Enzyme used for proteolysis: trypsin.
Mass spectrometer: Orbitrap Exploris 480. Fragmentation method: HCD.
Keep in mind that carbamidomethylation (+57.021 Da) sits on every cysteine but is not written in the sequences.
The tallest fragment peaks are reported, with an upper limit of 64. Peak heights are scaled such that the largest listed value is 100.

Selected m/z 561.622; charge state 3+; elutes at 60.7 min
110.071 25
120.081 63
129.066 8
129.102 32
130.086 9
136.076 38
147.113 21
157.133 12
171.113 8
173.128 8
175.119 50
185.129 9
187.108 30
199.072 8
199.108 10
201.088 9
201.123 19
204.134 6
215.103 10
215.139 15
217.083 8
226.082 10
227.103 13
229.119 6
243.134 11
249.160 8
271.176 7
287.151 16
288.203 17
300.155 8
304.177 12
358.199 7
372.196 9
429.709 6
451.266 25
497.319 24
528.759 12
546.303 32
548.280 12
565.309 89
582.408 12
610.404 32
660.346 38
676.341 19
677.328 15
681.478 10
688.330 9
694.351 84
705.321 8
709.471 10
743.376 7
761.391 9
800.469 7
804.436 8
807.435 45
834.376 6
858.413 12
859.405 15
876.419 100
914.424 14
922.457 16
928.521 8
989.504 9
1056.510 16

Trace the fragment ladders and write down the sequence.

Neutral mass 1681.844 Da (precursor m/z 561.622, 3+).

y ions, from the C-terminus, starting at water plus a proton (19.018):
y1 175.119: +156.101 = R
y2 288.203: +113.084 = L/I
y3 451.266: +163.063 = Y
y4 565.309: +114.043 = N
y5 694.351: +129.042 = E
y6 807.435: +113.084 = L/I
y7 922.457: +115.022 = D
Whole peptide (MH+) minus the last y ion: 760.39 = a gap, not read here

For the b series, read from the N-terminus and start from a proton (1.007):
b2 304.177: +303.170 = a gap (could be F + R, in either order)
b4 546.303: +242.126 = a gap (could be E + L/I, or K + N, in either order)
b5 660.346: +114.043 = N
b6 761.391: +101.045 = T
b7 876.419: +115.028 = D
b8 989.504: +113.085 = L/I

So far the sequence reads <gap 303.170><gap 242.126>NTDLENYLR, with masses in place of the unread parts. Read L as L or I.

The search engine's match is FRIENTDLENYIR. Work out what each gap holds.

303.170 Da is FR, whose residues add up to 303.170.
242.126 Da is IE, whose residues add up to 242.127.
Calculated mass 1681.842 Da; observed 1681.844 Da.

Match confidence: confident, 99%
Fragment assignments: F immonium (120.081); Y immonium (136.076); y1 (175.119); internal-TD-H2O (199.072); internal-DL-CO (201.123); internal-IE-CO (215.139); internal-TD (217.083); internal-DL (229.119); internal-IE (243.134); y2-NH3 (271.176); b2-NH3 (287.151); y2 (288.203); b2 (304.177); b6-H2O(2+) (372.196); b7-H2O(2+) (429.709); y3 (451.266); b4 (546.303); y4-NH3 (548.280); y4 (565.309); b5 (660.346); y5-H2O (676.341); y5-NH3 (677.328); y5 (694.351); b6-H2O (743.376); b6 (761.391); y6 (807.435); b7-H2O (858.413); b7 (876.419); y7 (922.457); b8 (989.504)